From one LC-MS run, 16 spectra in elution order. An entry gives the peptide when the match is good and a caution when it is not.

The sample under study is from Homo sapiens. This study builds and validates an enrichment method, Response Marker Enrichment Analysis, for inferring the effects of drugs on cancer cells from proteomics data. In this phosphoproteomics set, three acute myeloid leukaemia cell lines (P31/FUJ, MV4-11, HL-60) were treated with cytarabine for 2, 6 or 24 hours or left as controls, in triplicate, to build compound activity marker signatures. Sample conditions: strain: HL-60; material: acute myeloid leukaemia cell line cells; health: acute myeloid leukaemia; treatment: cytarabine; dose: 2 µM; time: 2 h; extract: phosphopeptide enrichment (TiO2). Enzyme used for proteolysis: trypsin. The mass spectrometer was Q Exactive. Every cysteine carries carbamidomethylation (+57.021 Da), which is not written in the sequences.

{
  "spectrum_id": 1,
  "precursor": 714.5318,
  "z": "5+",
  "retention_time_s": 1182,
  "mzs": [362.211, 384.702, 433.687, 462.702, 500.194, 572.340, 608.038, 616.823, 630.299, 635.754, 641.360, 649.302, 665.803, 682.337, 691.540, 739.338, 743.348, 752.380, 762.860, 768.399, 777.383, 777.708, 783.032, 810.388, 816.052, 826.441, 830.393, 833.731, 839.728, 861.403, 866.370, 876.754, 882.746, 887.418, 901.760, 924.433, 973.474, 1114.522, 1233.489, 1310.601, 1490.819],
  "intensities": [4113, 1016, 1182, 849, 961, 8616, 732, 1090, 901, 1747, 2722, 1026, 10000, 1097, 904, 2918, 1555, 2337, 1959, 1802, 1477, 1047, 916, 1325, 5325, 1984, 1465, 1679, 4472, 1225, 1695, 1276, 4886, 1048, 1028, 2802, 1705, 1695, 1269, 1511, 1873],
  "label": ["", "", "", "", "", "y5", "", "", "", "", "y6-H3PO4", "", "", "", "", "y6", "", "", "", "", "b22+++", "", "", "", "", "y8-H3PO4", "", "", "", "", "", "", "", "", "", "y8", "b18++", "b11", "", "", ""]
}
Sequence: AQQNTDKDAAAHLQTSHKPSAEDAEGQS(+79.97)PLSQK (prob. 0.60)

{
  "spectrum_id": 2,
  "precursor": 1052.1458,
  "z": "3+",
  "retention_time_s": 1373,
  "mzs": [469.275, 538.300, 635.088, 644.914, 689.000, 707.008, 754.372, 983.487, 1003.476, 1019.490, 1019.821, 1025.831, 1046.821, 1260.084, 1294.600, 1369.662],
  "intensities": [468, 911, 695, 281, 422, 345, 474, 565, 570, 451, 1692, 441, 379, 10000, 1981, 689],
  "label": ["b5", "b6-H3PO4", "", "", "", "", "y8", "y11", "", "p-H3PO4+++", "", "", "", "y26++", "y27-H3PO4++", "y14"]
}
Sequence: SPVGKS(+79.97)PPSTGSTYGSSQKEESAASGGAAYTK (prob. 0.45) or S(+79.97)PVGKSPPSTGSTYGSSQKEESAASGGAAYTK (prob. 0.10)
Localization is not certain.

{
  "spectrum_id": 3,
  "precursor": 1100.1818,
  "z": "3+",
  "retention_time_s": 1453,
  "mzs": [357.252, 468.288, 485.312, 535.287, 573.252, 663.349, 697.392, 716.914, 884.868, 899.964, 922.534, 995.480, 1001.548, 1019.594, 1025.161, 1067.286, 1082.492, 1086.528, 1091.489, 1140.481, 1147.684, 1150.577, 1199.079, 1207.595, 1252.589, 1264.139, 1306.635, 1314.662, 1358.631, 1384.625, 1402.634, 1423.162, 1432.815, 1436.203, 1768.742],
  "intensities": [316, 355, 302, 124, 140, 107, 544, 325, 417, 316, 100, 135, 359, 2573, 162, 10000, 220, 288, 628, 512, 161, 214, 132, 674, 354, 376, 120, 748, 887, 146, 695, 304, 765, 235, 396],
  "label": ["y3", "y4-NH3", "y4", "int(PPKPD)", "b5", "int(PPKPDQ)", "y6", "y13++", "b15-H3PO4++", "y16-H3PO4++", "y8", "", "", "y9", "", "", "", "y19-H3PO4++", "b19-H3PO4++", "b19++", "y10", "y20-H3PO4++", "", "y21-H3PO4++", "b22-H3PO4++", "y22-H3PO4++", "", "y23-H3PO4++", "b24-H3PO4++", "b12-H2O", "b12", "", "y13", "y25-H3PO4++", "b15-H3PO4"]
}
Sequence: SLENETLNKEEDCHS(+79.97)PTSKPPKPDQPLK (prob. 0.99)
PTMs: phosphorylation on S15 | Formula: C136H221N38O53PS | Calculated mass: 3297.5225 Da | Intensity explained: 53%

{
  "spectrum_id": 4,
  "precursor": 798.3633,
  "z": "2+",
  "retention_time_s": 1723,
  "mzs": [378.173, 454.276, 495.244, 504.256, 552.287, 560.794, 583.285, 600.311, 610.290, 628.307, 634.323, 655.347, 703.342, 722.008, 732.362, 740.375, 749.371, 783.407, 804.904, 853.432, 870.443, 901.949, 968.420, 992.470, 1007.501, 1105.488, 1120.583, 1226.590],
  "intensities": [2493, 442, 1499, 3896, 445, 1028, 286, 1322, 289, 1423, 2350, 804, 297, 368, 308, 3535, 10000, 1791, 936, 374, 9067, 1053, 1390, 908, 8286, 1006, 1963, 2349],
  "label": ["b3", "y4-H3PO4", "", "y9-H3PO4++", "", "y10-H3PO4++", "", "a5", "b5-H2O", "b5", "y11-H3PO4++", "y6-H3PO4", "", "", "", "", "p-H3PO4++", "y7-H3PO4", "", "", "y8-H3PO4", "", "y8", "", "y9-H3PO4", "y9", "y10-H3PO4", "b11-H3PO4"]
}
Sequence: TEFLHSQNSLS(+79.97)PR (prob. 0.95)
PTMs: phosphorylation on S11 | Formula: C65H103N20O25P | Calculated mass: 1594.7141 Da | Intensity explained: 83%

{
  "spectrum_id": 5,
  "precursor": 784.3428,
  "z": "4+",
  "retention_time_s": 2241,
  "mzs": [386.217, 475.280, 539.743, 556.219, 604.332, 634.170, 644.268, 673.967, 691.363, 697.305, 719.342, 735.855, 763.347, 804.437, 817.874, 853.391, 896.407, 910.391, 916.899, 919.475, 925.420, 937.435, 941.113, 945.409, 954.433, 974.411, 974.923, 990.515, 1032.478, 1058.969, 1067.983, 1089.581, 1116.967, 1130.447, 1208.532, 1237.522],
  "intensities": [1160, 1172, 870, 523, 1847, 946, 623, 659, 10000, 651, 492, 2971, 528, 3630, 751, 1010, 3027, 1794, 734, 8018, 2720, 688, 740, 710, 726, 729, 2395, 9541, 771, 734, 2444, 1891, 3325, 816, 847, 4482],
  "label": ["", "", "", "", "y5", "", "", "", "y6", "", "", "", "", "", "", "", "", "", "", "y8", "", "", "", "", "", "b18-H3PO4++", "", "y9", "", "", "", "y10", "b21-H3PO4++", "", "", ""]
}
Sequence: VES(+79.97)EESGDEEGKKHSS(+79.97)GIVADLSEQSLK (prob. 0.15) or VES(+79.97)EESGDEEGKKHS(+79.97)SGIVADLSEQSLK (prob. 0.15) or VESEES(+79.97)GDEEGKKHSS(+79.97)GIVADLSEQSLK (prob. 0.15) or VESEES(+79.97)GDEEGKKHS(+79.97)SGIVADLSEQSLK (prob. 0.15)
Localization is not certain.

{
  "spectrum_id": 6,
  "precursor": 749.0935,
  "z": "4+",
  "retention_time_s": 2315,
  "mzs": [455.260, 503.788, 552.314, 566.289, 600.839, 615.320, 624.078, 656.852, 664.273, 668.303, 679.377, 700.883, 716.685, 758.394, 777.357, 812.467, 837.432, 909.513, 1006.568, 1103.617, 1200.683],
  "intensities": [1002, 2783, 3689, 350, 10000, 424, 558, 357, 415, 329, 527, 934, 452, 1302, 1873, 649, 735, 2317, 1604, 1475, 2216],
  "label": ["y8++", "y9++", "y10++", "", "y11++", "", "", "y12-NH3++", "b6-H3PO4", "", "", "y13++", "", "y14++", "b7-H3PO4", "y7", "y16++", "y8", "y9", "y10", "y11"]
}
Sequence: S(+79.97)KGS(+79.97)LEITESQSADAEPPPPPKPDLSR (prob. 0.80)

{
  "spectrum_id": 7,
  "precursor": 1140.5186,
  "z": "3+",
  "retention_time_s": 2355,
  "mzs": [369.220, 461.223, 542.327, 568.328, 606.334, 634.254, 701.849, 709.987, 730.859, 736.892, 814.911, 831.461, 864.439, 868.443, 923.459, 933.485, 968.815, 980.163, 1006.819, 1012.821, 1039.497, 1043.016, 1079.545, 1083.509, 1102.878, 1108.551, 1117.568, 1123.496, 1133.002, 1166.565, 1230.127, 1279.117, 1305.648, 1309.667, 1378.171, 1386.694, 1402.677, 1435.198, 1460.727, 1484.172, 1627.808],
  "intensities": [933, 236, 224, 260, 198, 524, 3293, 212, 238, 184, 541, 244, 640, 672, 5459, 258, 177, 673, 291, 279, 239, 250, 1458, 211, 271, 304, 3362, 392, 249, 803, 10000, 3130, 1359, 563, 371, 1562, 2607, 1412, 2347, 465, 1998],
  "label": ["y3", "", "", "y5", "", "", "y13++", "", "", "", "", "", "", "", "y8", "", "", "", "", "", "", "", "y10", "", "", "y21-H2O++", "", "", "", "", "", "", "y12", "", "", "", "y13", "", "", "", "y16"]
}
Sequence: GTEPS(+79.97)PGGTPQPSRPVS(+79.97)PAGPPEGVPEEAQPPR (prob. 0.25) or GT(+79.97)EPSPGGTPQPSRPVS(+79.97)PAGPPEGVPEEAQPPR (prob. 0.10) or GTEPSPGGT(+79.97)PQPSRPVS(+79.97)PAGPPEGVPEEAQPPR (prob. 0.05) or GTEPS(+79.97)PGGT(+79.97)PQPSRPVSPAGPPEGVPEEAQPPR (prob. 0.05)
Localization is not certain.

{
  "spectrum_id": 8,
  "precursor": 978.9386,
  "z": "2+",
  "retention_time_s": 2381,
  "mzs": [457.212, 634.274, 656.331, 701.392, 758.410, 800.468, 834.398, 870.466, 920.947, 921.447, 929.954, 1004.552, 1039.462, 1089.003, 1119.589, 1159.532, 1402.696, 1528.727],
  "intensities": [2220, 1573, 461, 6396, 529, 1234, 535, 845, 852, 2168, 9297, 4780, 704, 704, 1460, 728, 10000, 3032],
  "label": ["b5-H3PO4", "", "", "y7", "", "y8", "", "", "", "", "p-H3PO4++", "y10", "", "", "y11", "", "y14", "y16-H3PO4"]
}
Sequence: SDKGS(+79.97)PGEDGFVPSALGTR (prob. 0.90)
PTMs: phosphorylation on S5 | Formula: C79H126N23O33P | Calculated mass: 1955.8626 Da | Intensity explained: 81%

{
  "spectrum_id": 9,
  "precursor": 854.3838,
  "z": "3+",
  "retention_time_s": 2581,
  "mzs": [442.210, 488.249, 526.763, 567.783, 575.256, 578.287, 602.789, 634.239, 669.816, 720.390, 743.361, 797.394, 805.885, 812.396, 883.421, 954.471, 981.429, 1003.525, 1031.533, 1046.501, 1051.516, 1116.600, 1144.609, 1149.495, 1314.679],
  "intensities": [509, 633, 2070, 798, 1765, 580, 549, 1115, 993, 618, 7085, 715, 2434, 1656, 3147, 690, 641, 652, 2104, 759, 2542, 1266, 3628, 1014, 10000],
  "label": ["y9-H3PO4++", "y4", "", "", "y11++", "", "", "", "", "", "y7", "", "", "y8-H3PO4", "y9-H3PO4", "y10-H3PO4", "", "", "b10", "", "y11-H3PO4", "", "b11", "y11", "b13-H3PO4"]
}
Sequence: SGLAFSRPSQLST(+79.97)PAAS(+79.97)PSASEPR (prob. 0.65) or SGLAFSRPSQLS(+79.97)TPAAS(+79.97)PSASEPR (prob. 0.20)
Localization is not certain.

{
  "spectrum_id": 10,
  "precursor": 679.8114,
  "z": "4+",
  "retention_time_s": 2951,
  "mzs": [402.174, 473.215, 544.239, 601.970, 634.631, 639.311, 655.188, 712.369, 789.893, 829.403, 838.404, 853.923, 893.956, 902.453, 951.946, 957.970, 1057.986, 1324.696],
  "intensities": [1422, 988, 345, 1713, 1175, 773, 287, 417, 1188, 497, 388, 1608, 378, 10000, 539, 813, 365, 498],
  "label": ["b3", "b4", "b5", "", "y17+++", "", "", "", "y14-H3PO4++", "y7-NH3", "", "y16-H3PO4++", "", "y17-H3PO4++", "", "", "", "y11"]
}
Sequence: (+42.01)-MDLAAAAEPGAGS(+79.97)QHLEVRDEVAEK (prob. 0.90)
PTMs: acetylation on the N-terminus and phosphorylation on S13 | Formula: C110H179N32O44PS | Calculated mass: 2715.2211 Da | Intensity explained: 76%

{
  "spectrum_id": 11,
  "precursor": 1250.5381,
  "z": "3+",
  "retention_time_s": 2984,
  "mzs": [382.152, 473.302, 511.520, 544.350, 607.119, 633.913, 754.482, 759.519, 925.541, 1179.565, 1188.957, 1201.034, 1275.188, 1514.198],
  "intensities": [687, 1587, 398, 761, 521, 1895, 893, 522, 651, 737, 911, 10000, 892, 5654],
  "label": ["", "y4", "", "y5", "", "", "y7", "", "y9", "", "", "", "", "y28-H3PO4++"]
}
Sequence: YM(+15.99)AENPTAGVVQEEEEDNLEYDS(+79.97)DGNPIAPTKK (prob. 0.40) or YM(+15.99)AENPT(+79.97)AGVVQEEEEDNLEYDSDGNPIAPTKK (prob. 0.15)
Localization is not certain.

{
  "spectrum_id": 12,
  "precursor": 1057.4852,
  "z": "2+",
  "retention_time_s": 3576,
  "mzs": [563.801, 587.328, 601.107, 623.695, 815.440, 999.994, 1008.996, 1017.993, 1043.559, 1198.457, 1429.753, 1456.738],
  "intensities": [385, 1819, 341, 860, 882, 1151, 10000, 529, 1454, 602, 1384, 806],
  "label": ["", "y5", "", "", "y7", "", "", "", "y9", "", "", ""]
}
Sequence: KGSMS(+79.97)DSANILDEVPFPAR (prob. 0.20) or KGSMSDS(+79.97)ANILDEVPFPAR (prob. 0.20) or KGS(+79.97)MSDSANILDEVPFPAR (prob. 0.20)
Localization is not certain.

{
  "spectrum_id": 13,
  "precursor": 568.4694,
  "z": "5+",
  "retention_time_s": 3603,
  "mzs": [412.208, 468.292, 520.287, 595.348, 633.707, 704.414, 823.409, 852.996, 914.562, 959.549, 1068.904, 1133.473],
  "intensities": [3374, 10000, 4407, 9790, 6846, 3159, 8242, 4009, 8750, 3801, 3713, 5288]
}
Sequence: unknown

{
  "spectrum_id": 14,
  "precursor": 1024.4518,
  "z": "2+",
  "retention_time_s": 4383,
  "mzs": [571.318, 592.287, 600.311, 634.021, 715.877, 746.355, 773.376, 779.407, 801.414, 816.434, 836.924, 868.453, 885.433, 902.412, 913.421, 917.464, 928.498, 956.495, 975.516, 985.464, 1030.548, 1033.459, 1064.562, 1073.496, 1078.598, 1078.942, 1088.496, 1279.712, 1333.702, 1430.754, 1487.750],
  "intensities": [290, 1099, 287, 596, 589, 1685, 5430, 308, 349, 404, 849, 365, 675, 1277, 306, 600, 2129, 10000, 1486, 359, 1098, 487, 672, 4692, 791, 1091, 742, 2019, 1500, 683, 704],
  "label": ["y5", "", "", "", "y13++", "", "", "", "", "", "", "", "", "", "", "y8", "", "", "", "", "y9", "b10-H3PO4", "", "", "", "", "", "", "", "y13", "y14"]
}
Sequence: S(+79.97)FDMGGETLLSVCPMVPK (prob. 0.90)
PTMs: phosphorylation on S1 | Formula: C85H139N20O30PS3 | Calculated mass: 2046.8866 Da | Intensity explained: 10%

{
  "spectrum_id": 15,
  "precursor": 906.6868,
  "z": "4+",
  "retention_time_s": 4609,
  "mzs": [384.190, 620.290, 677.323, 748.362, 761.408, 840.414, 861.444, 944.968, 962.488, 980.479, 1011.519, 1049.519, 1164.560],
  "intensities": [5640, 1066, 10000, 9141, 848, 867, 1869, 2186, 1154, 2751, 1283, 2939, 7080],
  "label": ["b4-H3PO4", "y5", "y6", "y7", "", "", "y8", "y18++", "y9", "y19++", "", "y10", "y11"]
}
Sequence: SQS(+79.97)VPASTGLGWGSGLVAPLQEGSIDSTLAGTQDTR (prob. 0.30) or S(+79.97)QSVPASTGLGWGSGLVAPLQEGSIDSTLAGTQDTR (prob. 0.30) or SQSVPAS(+79.97)TGLGWGSGLVAPLQEGSIDSTLAGTQDTR (prob. 0.10) or SQSVPASTGLGWGS(+79.97)GLVAPLQEGSIDSTLAGTQDTR (prob. 0.10)
Localization is not certain.

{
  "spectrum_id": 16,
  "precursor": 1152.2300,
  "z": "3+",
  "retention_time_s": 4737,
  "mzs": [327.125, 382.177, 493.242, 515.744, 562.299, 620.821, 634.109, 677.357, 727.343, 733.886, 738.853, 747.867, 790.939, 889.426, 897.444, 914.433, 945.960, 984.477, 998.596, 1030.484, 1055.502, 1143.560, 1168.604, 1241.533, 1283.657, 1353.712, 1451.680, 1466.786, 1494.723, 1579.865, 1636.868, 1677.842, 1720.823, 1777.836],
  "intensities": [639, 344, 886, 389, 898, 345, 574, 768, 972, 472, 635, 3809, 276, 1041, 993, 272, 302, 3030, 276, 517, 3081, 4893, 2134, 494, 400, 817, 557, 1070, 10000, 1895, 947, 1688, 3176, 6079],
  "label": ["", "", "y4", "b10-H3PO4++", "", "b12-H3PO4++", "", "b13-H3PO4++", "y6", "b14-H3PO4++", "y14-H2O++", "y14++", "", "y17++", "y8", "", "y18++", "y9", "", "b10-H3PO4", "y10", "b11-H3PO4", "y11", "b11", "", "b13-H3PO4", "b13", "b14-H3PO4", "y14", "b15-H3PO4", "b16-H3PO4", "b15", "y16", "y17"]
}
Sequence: MHLAEPGPQS(+79.97)LPLLLGPEPNDLASGLYASVCK (prob. 0.90)
PTMs: phosphorylation on S10 | Formula: C150H241N38O49PS2 | Calculated mass: 3453.6714 Da | Intensity explained: 93%